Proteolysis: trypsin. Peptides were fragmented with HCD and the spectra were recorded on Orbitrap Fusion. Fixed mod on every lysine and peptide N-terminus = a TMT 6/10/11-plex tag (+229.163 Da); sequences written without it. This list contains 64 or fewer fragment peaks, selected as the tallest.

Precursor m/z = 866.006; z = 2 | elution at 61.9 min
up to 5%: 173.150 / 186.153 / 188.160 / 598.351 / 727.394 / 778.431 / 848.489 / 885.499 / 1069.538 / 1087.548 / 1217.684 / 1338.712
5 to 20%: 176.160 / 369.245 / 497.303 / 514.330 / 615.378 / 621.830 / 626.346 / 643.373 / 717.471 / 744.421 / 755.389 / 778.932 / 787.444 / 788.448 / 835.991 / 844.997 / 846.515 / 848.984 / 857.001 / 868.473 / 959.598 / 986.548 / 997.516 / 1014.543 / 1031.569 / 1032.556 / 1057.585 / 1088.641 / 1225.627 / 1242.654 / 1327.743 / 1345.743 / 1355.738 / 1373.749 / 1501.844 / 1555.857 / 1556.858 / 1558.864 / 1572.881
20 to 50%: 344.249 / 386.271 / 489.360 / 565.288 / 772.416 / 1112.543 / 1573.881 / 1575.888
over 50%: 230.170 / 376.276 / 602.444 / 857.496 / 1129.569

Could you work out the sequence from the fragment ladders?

Converting the precursor at m/z 866.006 (2+) to neutral mass gives 1729.997 Da.

For the y series, read from the C-terminus and start from water plus a proton (19.018):
y1 376.276: +357.258 = K(+229.16)
y2 489.360: +113.084 = L/I
y3 602.444: +113.084 = L/I
y4 717.471: +115.027 = D
y5 846.515: +129.044 = E
y6 959.598: +113.083 = L/I
y7 1088.641: +129.043 = E
y8 1217.684: +129.043 = E
y9 1345.743: +128.059 = Q
From: last y ion; to: whole peptide (MH+); difference: 385.26 = R with the terminal +229.16

b series, read from the N-terminus, beginning at a proton (1.007):
b1 386.271: +385.264 = R with the terminal +229.16
b2 514.330: +128.059 = Q
b3 643.373: +129.043 = E
b4 772.416: +129.043 = E
b5 885.499: +113.083 = L/I
b6 1014.543: +129.044 = E
b7 1129.569: +115.026 = D
b8 1242.654: +113.085 = L/I
b9 1355.738: +113.084 = L/I
Gap between the last b ion and the whole peptide (MH+, less water): 357.26 = K(+229.16)

So the match is RQEELEDLIK, and its mass works out to 1729.998 Da. The ladders do not distinguish L from I.

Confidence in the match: high
Fragment annotation:
* 1129.569 = b(7)+
* 376.276 = y(1)+
* 602.444 = y(3)+
* 857.496 = parent-NH3++
* 230.170 = cleaved tag
* 1112.543 = b(7)-NH3+
* 386.271 = b(1)+
* 565.288 = b(7)++
* 489.360 = y(2)+
* 772.416 = b(4)+
* 1014.543 = b(6)+
* 643.373 = b(3)+
* 717.471 = y(4)+
* 755.389 = b(4)-NH3+
* 1327.743 = y(9)-H2O+
* 959.598 = y(6)+
* 1242.654 = b(8)+
* 857.001 = parent-H2O++
* 1355.738 = b(9)+
* 626.346 = b(3)-NH3+
* 1225.627 = b(8)-NH3+
* 744.421 = a(4)+
* 868.473 = b(5)-NH3+
* 615.378 = a(3)+
* 1088.641 = y(7)+
* 986.548 = a(6)+
* 997.516 = b(6)-NH3+
* 846.515 = y(5)+
* 1345.743 = y(9)+
* 621.830 = b(8)++
* 514.330 = b(2)+
* 497.303 = b(2)-NH3+
* 1338.712 = b(9)-NH3+
* 885.499 = b(5)+
* 1217.684 = y(8)+